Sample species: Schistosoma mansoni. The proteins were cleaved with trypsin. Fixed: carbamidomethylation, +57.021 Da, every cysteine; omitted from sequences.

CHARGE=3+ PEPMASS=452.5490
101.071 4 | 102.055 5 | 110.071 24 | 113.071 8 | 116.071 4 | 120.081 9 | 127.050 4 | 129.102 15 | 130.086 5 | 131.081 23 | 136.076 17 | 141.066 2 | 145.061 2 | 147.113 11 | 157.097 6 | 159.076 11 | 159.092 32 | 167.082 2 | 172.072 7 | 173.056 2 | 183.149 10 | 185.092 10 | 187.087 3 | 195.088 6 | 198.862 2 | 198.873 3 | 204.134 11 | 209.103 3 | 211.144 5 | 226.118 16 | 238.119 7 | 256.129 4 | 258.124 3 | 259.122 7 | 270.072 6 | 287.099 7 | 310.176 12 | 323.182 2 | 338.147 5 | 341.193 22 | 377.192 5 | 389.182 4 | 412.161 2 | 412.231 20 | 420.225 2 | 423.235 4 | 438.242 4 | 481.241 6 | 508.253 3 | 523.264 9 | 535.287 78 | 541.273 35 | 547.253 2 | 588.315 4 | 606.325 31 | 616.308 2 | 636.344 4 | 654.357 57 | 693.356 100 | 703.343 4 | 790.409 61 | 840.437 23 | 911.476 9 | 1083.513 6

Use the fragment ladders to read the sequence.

The neutral mass of the precursor (m/z 452.5490, 3+) is 1354.625 Da.

Beginning at water plus a proton (19.018), read the y ions from the C-terminus:
y1 147.113: +128.095 = K
y2 204.134: +57.021 = G
y3 341.193: +137.059 = H
y4 412.231: +71.038 = A
y5 541.273: +129.042 = E
y6 654.357: +113.084 = L/I
y7 840.437: +186.080 = W
y8 911.476: +71.039 = A
y10 1083.513: +172.037 = a gap (could be D + G, in either order)
Last y ion to MH+: 272.12 = an unresolved gap

These steps get as far as <gap 272.12><gap 172.037>AWLEAHGK, leaving the gaps open. Each L may be isoleucine.

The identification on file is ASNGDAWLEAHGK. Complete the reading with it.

Gap 272.12 -> ASN (272.112)
Gap 172.037 -> GD (172.048)
The peptide's calculated mass is 1354.627 Da.

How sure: 99%
Peak annotations: 147.11 is y1 +K; 204.13 is y2 +G; 341.19 is y3 +H; 412.23 is y4 +A; 541.27 is y5 +E; 654.36 is y6 +L; 840.44 is y7 +W; 911.48 is y8 +A; 1083.51 is y10 +GD; 159.08 is b2 +AS; 129.10 is y1-H2O; 130.09 is y1-NH3; 323.18 is y3-H2O; 523.26 is y5-H2O; 636.34 is y6-H2O; 141.07 is b2-H2O; 131.08 is a2; 287.10 is internal-NGD; 338.15 is internal-EAH; 102.06 is imm. E; 110.07 is imm. H; 159.09 is imm. W
Likely co-fragmented peptide: LPSAPQYK (2+, m/z 452.25): 211.14 is b2; 310.18 is y2; 535.29 is y4; 606.33 is y5; 693.36 is y6; 790.41 is y7